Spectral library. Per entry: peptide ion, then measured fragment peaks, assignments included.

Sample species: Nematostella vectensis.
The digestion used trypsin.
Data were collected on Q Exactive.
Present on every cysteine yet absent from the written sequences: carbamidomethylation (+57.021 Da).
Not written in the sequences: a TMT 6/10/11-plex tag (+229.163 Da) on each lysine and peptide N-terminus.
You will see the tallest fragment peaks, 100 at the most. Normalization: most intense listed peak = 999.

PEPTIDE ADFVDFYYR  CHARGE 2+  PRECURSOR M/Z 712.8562
  [100.103,18]
  [101.071,34]
  [102.055,20]
  [103.054,20]
  [104.518,15]
  [110.071,120]
  [112.087,77] "immonium R-NH3"
  [113.071,15]
  [115.087,45]
  [116.070,62]
  [119.049,20]
  [120.080,483] "immonium F"
  [132.616,15]
  [133.097,20]
  [136.075,905] "immonium Y"
  [157.108,23] "y1-H2O"
  [158.092,136] "y1-NH3"
  [158.136,24]
  [158.559,19]
  [175.118,704] "y1"
  [176.159,69]
  [188.159,93]
  [197.128,19]
  [204.837,16]
  [206.092,102]
  [215.139,17]
  [216.097,21]
  [230.158,28]
  [230.169,574] "cleaved tag"
  [235.107,20] "internal DF-CO"
  [248.180,21]
  [259.104,32]
  [263.102,63] "internal DF"
  [263.114,17]
  [273.211,88] "a1"
  [278.149,19]
  [283.143,56] "internal FY-CO"
  [299.138,68] "internal YY-CO"
  [301.206,144] "b1"
  [311.138,47] "internal FY"
  [321.154,259] "y2-NH3"
  [327.132,37] "internal YY"
  [329.238,27]
  [329.680,19]
  [331.688,18]
  [338.180,80] "y2"
  [344.248,43]
  [359.212,29]
  [362.170,51] "internal DFV"
  [362.201,19]
  [364.411,16]
  [376.274,87]
  [416.233,424] "b2"
  [426.164,28] "internal DFY"
  [446.246,19]
  [470.757,26]
  [477.198,23] "internal DFVD"
  [484.216,46] "y3-NH3"
  [487.270,34]
  [489.356,19]
  [501.245,40] "y3"
  [503.142,16]
  [505.244,20] "y7 2+"
  [535.307,38] "a3"
  [563.300,245] "b3"
  [581.985,19]
  [587.339,18]
  [589.384,19]
  [631.284,57] "y4-NH3"
  [634.373,30] "a4"
  [648.312,999] "y4"
  [662.370,139] "b4"
  [679.305,23]
  [703.850,26] "parent-H2O 2+"
  [746.311,32] "y5-NH3"
  [763.334,43] "y5"
  [767.344,22]
  [773.417,21]
  [777.395,934] "b5"
  [832.996,17]
  [862.400,36] "y6"
  [896.468,69] "a6"
  [924.463,316] "b6"
  [936.143,19]
  [990.563,23]
  [1009.473,361] "y7"
  [1059.529,64] "a7"
  [1087.527,108] "b7"
  [1124.500,103] "y8"
  [1195.534,57]
  [1249.554,86]
  [1266.575,236]
  [1267.570,641]
Reliability: confident, 99%

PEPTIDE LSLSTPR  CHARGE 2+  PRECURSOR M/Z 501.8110
  [110.071,589]
  [112.087,154] "immonium R-NH3"
  [113.071,29]
  [114.102,18]
  [115.087,143]
  [116.070,46]
  [120.081,41]
  [125.071,17]
  [132.069,23]
  [136.075,111]
  [140.081,161]
  [156.076,49]
  [157.108,23] "y1-H2O"
  [158.092,165] "y1-NH3"
  [175.118,525] "y1"
  [175.156,26]
  [176.159,76]
  [185.103,29]
  [188.159,86]
  [201.123,19]
  [212.139,107]
  [230.149,35]
  [230.169,746] "cleaved tag"
  [237.133,18]
  [248.180,44]
  [253.092,29]
  [255.144,698] "y2-NH3"
  [259.139,24]
  [270.119,56]
  [272.171,229] "y2"
  [301.242,21]
  [306.698,40]
  [312.166,45]
  [315.258,169] "a1"
  [317.201,37]
  [329.237,30]
  [343.253,220] "b1"
  [345.195,18]
  [356.192,58] "y3-NH3"
  [371.191,19]
  [373.218,32] "y3"
  [376.274,37]
  [382.746,23]
  [386.216,24]
  [388.275,22]
  [402.291,26] "a2"
  [414.289,18]
  [416.269,83]
  [429.301,17]
  [430.285,220] "b2"
  [448.796,22]
  [460.250,48] "y4"
  [477.799,64]
  [479.796,563]
  [483.799,75]
  [515.336,34]
  [515.373,65] "a3"
  [525.359,41] "b3-H2O"
  [541.344,47]
  [542.385,78]
  [543.368,244] "b3"
  [546.346,44]
  [570.379,161]
  [573.332,51] "y5"
  [584.358,82]
  [600.389,70]
  [612.389,174] "b4-H2O"
  [614.405,67]
  [616.339,58]
  [630.400,390] "b4"
  [642.353,18] "y6-H2O"
  [652.374,19]
  [660.365,290] "y6"
  [669.403,71]
  [674.397,28]
  [685.440,38]
  [687.419,122]
  [695.422,21]
  [697.440,35]
  [701.436,26]
  [703.453,124] "a5"
  [705.446,47]
  [713.435,176] "b5-H2O"
  [727.487,27]
  [729.418,20]
  [731.447,314] "b5"
  [733.443,86]
  [749.460,25]
  [773.447,145]
  [800.453,37]
  [801.457,158]
  [806.460,21]
  [826.477,20]
  [827.466,88]
  [829.474,18]
  [844.491,302]
  [845.484,999]
  [913.585,124]
  [972.601,77]
  [984.599,136]
Reliability: confident, 99%